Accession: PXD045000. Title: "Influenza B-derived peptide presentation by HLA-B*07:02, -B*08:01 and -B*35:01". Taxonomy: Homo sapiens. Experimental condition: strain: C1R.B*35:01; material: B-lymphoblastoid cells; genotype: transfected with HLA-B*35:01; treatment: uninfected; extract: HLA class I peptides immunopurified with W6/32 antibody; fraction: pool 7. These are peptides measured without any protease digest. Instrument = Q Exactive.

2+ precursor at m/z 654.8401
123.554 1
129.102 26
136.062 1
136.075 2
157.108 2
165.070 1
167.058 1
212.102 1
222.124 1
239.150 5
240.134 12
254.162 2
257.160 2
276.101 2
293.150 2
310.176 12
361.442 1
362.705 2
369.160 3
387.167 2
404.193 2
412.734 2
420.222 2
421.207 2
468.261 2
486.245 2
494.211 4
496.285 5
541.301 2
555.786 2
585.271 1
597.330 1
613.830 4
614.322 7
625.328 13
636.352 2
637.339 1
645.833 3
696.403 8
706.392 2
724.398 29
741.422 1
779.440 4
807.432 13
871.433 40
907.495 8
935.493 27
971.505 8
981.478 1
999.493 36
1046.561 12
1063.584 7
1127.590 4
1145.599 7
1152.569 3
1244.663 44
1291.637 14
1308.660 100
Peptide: RPLEEVM[Oxidation]QKY (0.99)
PTMs: oxidation on M7 | Molecular formula: C57H93N15O18S | Mass error: +8.6 ppm | Intensity explained: 63% | Backbone bonds with an ion: 8 of 9 | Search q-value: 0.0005 | Protein: tRNA-dihydrouridine(20) synthase [NAD(P)+]-like (DUS2, Q9NX74) | Location: 258-267 | Species: Homo sapiens | Measured neutral mass: 1307.666 Da
Peak assignments: immonium Y = 136.075; b(2) = 254.162; y(2)-NH3 = 293.150; y(2) = 310.176; b(6)(2+) = 362.705; int M[Oxidation]QK = 404.193; y(3)-H2O = 420.222; y(3)-NH3 = 421.207; b(4) = 496.285; b(9)-NH3(2+) = 555.786; y(4) = 585.271; b(5) = 625.328; prec-H2O(2+) = 645.833; a(6) = 696.403; b(6)-H2O = 706.392; b(6) = 724.398; b(7)-CH4SO = 807.432; b(7) = 871.433; b(8)-CH4SO = 935.493; b(8)-H2O = 981.478; b(8) = 999.493; b(9)-CH4SO = 1063.584; b(9) = 1127.590; y(9) = 1152.569; prec = 1308.660